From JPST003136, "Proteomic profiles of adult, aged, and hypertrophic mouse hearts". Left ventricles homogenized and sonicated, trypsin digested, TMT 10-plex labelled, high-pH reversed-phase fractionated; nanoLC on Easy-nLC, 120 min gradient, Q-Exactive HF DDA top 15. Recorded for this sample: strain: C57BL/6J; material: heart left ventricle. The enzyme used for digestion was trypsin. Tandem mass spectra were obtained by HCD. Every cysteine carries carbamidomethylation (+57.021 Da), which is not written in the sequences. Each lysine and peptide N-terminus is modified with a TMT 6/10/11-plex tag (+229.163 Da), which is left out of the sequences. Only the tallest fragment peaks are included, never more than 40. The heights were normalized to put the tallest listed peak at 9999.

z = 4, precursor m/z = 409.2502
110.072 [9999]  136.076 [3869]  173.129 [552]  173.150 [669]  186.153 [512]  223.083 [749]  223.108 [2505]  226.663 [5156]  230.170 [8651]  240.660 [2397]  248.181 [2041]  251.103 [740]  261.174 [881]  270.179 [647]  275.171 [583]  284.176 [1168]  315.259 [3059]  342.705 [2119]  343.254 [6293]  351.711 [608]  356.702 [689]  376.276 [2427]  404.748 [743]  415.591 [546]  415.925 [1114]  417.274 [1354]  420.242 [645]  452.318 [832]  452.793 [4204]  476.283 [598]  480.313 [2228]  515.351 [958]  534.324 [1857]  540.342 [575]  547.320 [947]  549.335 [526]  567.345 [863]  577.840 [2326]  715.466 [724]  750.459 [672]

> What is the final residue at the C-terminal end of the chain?
K (lysine).

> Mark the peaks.
376.276 y1, 417.274 y5^2+, 452.793 y6^2+, 534.324 y7^2+, 577.840 y8^2+, 343.254 b1, 480.313 b2, 240.660 b2^2+, 567.345 b3, 284.176 b3^2+, 420.242 b9^3+, 515.351 y2-NH3, 715.466 y4-NH3, 549.335 b3-H2O, 275.171 b3-H2O^2+, 356.702 b4-H2O^2+, 315.259 a1, 452.318 a2, 404.748 p-H2O^4+, 223.108 internal SY-CO, 251.103 internal SY, 110.072 imm H, 136.076 imm Y, 230.170 cleaved tag

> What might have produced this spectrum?
LHSYATSIRK
Assignment confidence: 0.99
Other possibilities: -

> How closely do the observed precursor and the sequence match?
Theoretical m/z 409.2502; mass error 0.0 ppm.

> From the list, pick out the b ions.
b1, b2, b3 and b9.